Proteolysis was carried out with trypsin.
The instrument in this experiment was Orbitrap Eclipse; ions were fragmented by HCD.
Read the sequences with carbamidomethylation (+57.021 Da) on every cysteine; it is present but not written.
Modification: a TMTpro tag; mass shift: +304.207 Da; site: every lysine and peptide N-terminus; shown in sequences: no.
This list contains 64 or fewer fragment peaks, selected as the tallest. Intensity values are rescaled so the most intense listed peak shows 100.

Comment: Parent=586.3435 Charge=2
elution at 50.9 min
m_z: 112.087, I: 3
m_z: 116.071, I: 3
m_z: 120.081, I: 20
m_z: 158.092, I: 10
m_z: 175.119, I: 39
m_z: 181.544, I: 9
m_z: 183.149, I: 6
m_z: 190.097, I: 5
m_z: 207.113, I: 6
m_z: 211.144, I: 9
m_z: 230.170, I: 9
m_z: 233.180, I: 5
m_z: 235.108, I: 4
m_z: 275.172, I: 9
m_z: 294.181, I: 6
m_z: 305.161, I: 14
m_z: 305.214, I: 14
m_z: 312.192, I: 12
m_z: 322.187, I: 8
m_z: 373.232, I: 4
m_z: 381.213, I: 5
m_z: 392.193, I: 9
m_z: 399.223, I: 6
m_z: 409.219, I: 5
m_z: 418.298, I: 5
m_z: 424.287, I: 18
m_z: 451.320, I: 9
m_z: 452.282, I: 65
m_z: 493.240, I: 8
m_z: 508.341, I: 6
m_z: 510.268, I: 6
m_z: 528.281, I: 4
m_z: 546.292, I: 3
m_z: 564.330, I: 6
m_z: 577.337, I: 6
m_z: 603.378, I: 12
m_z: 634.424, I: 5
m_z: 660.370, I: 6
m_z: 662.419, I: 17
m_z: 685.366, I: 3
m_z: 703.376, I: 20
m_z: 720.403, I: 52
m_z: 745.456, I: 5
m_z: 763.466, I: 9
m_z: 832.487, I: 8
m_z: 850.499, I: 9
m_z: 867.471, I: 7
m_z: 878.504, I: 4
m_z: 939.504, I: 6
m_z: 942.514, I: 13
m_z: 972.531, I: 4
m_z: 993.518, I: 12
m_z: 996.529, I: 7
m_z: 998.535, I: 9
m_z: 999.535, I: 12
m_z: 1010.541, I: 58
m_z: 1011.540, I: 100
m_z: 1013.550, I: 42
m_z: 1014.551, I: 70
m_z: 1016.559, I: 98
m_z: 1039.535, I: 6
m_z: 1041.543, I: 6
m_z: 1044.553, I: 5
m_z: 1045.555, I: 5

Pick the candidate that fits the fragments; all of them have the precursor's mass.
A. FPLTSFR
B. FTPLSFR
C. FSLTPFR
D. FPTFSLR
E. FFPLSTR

Final answer: A, FPLTSFR. Matching the b and y ions to the spectrum gives 9 for A, 7 for B, 5 for C, 3 for D and 3 for E.

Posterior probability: 99%
Peak labels: b1 (452.282), y6 (720.403), y1 (175.119), y6-NH3 (703.376), imm(F) (120.081), a1 (424.287), b3 (662.419), y2-NH3 (305.161), cleaved tag (305.214), internal PLT (312.192), y1-NH3 (158.092), b5 (850.499), b4 (763.466), y3-NH3 (392.193), y4-NH3 (493.240), b5-H2O (832.487), y2 (322.187), internal PLTS (399.223), y4 (510.268), internal PLT-H2O (294.181), precursor-H2O++ (577.337), y3 (409.219), a3 (634.424), b4-H2O (745.456), imm(R-NH3) (112.087), internal PLTSF (546.292)